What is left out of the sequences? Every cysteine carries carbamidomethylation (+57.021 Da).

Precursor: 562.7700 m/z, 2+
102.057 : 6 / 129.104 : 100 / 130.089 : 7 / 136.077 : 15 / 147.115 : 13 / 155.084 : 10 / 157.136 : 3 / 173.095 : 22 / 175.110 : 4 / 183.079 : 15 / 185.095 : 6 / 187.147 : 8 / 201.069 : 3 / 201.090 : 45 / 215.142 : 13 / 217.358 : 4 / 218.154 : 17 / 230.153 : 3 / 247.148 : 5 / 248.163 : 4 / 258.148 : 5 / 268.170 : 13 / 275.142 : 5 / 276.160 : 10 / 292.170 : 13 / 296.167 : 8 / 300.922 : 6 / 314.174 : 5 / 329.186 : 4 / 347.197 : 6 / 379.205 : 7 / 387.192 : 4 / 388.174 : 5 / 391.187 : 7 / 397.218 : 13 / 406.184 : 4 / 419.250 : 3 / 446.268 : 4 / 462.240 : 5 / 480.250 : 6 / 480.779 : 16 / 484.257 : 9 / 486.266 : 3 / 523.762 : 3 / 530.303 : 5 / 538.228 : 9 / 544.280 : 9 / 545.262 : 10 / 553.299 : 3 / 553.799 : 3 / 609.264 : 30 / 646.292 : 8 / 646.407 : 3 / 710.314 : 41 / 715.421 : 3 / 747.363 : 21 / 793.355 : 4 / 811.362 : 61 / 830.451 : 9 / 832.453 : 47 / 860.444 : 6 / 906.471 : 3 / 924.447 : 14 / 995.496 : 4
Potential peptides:
  EAITTAM(+15.99)DEK [confident, 99%]
Modifications: oxidation on M7
Monoisotopic mass: 1123.5067 Da
Precursor error: +16.7 ppm
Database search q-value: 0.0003
Protein's organism: Brochothrix thermosphacta
Observed mass: 1123.525 Da
Assigned peaks:
- a1, 102.06
- y1-H2O, 129.10
- y1-NH3, 130.09
- y1, 147.12
- a2, 173.10
- b2-H2O, 183.08
- b2, 201.09
- y2-H2O, 258.15
- y2, 276.16
- b3-H2O, 296.17
- b3, 314.17
- y3, 391.19
- b4-H2O, 397.22
- y7^2+, 406.18
- y4, 538.23
- y5-CH4SO, 545.26
- y5, 609.26
- y6, 710.31
- y7-CH4SO, 747.36
- y7-H2O, 793.36
- y7, 811.36
- y8-CH4SO, 860.44
- y8, 924.45

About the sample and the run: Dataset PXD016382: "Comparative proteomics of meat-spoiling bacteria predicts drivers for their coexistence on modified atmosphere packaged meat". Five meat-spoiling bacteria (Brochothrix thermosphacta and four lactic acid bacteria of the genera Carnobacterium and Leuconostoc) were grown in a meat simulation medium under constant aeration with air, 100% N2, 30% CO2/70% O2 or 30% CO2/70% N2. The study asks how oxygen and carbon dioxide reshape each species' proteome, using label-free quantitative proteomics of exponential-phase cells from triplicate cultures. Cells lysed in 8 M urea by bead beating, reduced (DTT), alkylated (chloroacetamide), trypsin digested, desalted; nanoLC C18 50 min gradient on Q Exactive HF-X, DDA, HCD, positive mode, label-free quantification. Sample details: material: bacterial cells; medium: meat simulation medium; time: exponential growth phase. The proteins underwent trypsin digestion. Instrument: Q Exactive HF-X (fragmentation by HCD).